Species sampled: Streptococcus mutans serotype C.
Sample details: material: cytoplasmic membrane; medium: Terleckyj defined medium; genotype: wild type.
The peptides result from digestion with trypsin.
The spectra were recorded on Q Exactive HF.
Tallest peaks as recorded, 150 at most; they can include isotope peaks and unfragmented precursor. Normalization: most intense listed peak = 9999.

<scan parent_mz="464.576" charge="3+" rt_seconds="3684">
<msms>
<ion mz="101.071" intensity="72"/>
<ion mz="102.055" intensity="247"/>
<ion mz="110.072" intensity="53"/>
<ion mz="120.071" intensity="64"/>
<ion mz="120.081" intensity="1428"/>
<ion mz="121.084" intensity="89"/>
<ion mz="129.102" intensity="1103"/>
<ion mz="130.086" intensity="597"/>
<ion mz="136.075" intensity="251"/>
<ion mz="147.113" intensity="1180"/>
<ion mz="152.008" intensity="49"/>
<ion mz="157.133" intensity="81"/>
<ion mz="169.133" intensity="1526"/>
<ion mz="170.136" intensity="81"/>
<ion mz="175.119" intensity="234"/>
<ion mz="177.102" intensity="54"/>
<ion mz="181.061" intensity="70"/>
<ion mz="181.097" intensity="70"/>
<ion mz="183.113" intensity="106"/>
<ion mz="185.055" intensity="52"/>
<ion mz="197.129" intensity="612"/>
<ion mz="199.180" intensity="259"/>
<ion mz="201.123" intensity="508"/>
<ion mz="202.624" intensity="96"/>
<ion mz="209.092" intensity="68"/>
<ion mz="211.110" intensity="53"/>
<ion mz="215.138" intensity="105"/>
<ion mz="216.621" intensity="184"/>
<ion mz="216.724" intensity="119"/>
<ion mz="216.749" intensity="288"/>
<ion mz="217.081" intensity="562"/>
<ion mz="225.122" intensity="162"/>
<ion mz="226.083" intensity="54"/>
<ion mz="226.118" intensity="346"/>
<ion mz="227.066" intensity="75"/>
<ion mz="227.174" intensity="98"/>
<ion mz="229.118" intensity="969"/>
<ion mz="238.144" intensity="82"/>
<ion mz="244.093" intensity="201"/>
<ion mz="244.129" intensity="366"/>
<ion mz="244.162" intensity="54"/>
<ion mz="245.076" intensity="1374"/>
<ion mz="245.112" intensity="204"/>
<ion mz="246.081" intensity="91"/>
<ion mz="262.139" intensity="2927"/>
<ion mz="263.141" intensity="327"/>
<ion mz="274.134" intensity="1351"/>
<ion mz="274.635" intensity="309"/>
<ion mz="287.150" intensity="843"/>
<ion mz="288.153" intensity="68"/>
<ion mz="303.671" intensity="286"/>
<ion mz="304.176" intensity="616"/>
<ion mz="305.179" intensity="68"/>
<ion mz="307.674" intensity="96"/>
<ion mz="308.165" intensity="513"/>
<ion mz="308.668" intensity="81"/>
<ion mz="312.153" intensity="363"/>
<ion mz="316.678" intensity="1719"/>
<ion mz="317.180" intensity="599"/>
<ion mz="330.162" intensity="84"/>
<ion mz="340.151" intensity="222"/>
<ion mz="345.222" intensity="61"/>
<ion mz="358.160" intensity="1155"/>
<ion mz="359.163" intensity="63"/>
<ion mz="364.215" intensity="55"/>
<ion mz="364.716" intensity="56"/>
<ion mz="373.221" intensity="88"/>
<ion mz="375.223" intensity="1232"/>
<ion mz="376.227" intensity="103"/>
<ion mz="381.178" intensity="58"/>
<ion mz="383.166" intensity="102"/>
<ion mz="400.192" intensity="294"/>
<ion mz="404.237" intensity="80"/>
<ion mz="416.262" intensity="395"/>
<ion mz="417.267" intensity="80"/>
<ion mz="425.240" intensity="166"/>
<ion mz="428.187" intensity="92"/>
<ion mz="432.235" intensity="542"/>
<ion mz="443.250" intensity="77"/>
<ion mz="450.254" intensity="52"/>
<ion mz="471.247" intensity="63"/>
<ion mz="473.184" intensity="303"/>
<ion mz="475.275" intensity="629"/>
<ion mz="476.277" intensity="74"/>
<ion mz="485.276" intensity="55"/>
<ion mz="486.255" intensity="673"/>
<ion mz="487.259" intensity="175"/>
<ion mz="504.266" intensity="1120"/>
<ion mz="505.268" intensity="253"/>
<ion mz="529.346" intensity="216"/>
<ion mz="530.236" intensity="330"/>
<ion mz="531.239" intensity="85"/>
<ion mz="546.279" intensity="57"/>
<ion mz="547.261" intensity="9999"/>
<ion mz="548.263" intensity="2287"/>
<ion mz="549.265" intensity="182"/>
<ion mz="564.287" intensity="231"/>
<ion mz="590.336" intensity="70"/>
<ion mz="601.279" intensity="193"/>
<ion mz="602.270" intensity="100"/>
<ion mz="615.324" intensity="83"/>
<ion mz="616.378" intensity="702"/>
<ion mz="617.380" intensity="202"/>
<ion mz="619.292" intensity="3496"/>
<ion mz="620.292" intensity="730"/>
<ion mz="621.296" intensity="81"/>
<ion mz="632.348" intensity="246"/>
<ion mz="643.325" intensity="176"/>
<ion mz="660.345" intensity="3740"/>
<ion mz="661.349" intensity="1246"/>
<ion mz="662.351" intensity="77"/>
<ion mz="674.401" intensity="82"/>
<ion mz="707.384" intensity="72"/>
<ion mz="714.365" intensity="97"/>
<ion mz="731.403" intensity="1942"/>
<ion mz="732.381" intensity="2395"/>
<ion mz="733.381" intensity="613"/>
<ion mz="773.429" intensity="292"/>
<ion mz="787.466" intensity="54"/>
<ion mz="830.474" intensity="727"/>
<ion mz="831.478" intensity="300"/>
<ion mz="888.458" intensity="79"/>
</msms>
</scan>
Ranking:
1. FRQDILDEIDK - 0.99
Monoisotopic mass: 1390.7092 Da; Cleavages seen: 9 of 10; Protein match: Isoleucine--tRNA ligase (ileS, Q8DVD3); Location: 419-429; Species: Streptococcus mutans
Marked peaks: 101.071 is Q immonium, 102.055 is E immonium, 120.081 is F immonium, 121.084 is F immonium iso1, 129.102 is y1-H2O+, 130.086 is y1-NH3+, 147.113 is y1+, 199.180 is internal IL-CO, 201.123 is internal DI-CO, 216.621 is b3++, 217.081 is internal DE-CO, 227.066 is internal DE-H2O, 227.174 is internal IL, 229.118 is internal DI, 244.093 is internal QD, 244.129 is y2-H2O+, 245.076 is internal DE, 245.112 is y2-NH3+, 246.081 is internal DE iso1, 262.139 is y2+, 263.141 is y2+ iso1, 274.134 is b4++, 274.635 is b4++ iso1, 287.150 is b2-NH3+, 288.153 is b2-NH3+ iso1, 304.176 is b2+, 305.179 is b2+ iso1, 340.151 is internal LDE-H2O, 358.160 is internal LDE, 359.163 is internal LDE iso1, 375.223 is y3+, 376.227 is y3+ iso1, 400.192 is internal RQD, 404.237 is a3+, 432.235 is b3+, 471.247 is internal ILDE, 473.184 is internal DEID, 486.255 is y4-H2O+, 487.259 is y4-H2O+ iso1, 504.266 is y4+, 505.268 is y4+ iso1, 530.236 is b4-NH3+, 531.239 is b4-NH3+ iso1, 547.261 is b4+, 548.263 is b4+ iso1, 549.265 is b4+ iso2, 601.279 is y5-H2O+, 602.270 is y5-NH3+, 619.292 is y5+, 620.292 is y5+ iso1, 621.296 is y5+ iso2, 632.348 is a5+, 643.325 is b5-NH3+, 660.345 is b5+, 661.349 is b5+ iso1, 662.351 is b5+ iso2, 714.365 is y6-H2O+, 732.381 is y6+, 733.381 is y6+ iso1, 773.429 is b6+, 888.458 is b7+